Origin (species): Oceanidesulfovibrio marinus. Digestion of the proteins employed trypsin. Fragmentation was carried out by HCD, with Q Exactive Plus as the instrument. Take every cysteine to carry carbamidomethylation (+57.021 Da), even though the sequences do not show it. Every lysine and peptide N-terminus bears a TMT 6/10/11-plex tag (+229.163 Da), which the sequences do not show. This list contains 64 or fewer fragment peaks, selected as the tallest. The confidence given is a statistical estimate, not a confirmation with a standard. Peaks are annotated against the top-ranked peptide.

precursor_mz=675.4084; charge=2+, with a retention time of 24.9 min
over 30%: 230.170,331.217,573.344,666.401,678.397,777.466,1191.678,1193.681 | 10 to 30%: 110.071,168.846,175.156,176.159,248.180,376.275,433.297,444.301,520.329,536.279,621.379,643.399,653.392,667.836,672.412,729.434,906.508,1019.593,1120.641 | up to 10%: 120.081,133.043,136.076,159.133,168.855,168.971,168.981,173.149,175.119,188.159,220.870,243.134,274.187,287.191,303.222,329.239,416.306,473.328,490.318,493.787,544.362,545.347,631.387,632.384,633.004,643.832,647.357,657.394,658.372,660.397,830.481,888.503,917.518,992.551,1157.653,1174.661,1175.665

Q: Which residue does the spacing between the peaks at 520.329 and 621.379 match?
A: Subtraction gives 101.050, which matches the residue mass of threonine (T) (101.048).

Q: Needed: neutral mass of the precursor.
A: 1348.802 Da [(m/z − 1.00728) × 2].

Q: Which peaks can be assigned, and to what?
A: y1 +K (376.275); y2 +G (433.297); y3 +S (520.329); y4 +T (621.379); y5 +G (678.397); y6 +V (777.466); y7 +E (906.508); y8 +L (1019.593); b1 +T (331.217); b2 +L (444.301); b3 +E (573.344); b4 +V (672.412); b5 +G (729.434); b6 +T (830.481); b7 +S (917.518); y7-H2O (888.503); a1 (303.222); a2 (416.306); a3 (545.347); parent-H2O²⁺ (666.401); int. LE (243.134); tag ion (230.170)

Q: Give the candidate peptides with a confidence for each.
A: TLEVGTSGK
Est. probability: 0.99

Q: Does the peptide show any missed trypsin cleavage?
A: Zero missed sites.